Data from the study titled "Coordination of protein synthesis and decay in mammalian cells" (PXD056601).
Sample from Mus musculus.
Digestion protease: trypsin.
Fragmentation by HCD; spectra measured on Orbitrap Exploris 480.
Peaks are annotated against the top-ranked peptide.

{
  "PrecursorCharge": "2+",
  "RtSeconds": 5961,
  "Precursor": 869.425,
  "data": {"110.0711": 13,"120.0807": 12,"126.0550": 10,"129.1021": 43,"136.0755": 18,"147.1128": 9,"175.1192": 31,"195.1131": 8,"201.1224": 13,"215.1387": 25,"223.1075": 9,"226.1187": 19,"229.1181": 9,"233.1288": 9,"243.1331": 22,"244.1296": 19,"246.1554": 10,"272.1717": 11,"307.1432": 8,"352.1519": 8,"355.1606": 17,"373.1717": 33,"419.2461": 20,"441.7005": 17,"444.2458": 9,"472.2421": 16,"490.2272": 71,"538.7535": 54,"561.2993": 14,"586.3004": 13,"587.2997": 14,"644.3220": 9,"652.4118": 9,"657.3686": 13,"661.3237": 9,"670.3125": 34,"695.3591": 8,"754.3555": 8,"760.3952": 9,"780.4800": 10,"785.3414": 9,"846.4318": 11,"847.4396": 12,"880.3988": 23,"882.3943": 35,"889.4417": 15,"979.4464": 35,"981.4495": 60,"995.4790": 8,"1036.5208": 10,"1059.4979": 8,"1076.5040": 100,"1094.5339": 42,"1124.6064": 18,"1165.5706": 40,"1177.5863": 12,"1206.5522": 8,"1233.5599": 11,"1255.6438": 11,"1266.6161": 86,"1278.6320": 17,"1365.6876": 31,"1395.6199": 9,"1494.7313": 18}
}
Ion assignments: 175.1192 (y1+), 201.1224 (internal VT), 215.1387 (internal LT), 226.1187 (b2-H2O+), 229.1181 (internal EV), 244.1296 (b2+), 355.1606 (b3-H2O+), 373.1717 (b3+), 419.2461 (y3+), 444.2458 (a4+), 472.2421 (b4+), 644.3220 (b6+), 880.3988 (y7+), 981.4495 (y8+), 1094.5339 (y9+), 1165.5706 (y10+), 1266.6161 (y11+), 1365.6876 (y12+), 1494.7313 (y13+)
Assignment: DKEVTALTSQMDMLR
Match probability: 99%
Next best: none close
Modifications: none
Share of listed intensity explained: 39%
Bonds covered: 9 of 14
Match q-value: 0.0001
Precursor neutral mass: 1736.835 Da
Order not shown by the fragments: D1-K2, S9-D12, M13-L14